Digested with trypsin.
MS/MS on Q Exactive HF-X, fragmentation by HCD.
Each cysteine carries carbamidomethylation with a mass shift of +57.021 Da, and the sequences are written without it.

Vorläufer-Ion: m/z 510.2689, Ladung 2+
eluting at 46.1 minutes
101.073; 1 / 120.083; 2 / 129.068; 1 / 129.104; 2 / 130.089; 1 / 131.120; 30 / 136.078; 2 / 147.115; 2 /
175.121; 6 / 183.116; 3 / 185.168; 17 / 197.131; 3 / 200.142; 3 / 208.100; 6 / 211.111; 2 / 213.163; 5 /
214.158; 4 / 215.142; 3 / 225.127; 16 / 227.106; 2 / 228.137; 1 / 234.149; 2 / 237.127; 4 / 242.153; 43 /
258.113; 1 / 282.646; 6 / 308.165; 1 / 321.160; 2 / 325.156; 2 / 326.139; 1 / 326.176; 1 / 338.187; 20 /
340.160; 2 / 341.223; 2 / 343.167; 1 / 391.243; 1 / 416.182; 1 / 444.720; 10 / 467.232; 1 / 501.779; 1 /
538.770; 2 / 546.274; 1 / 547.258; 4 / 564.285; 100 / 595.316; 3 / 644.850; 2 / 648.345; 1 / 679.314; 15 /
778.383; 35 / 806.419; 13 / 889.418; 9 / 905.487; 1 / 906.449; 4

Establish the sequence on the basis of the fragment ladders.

Converting the precursor at m/z 510.2689 (2+) to neutral mass gives 1018.523 Da.

y ladder from the C-terminus, baseline water + proton = 19.018:
y1 175.121: +156.103 = R
y2 338.187: +163.066 = Y
y3 467.232: +129.045 = E
y4 564.285: +97.053 = P
y5 679.314: +115.029 = D
y6 778.383: +99.069 = V
y7 906.449: +128.066 = Q
From: last y ion; to: whole peptide (MH+); difference: 113.08 = L/I

Start at 1.007 (a proton) and follow the b series from the N-terminus:
b2 242.153: +241.146 = perhaps L/I + Q (order unknown)
b3 341.223: +99.070 = V

LQVDPEYR, calculated mass 1018.508 Da, is the peptide that was matched. Caveat: nothing in these steps tells L from I.

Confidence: 99%
Peak assignments: y4+ = 564.285 | b2+ = 242.153 | y6+ = 778.383 | y2+ = 338.187 | b2-NH3+ = 225.127 | y5+ = 679.314 | y7-H2O++ = 444.720 | y7-NH3+ = 889.418 | y4++ = 282.646 | y1+ = 175.121 | y7+ = 906.449 | y4-NH3+ = 547.258 | a2+ = 214.158 | int(QV-CO) = 200.142 | b3+ = 341.223 | int(PE) = 227.106 | Imm-Y = 136.078 | y5++ = 340.160 | y2-NH3+ = 321.160 | y3+ = 467.232 | Imm-Q = 101.073 | int(QV) = 228.137 | int(QVD) = 343.167 | y4-H2O+ = 546.274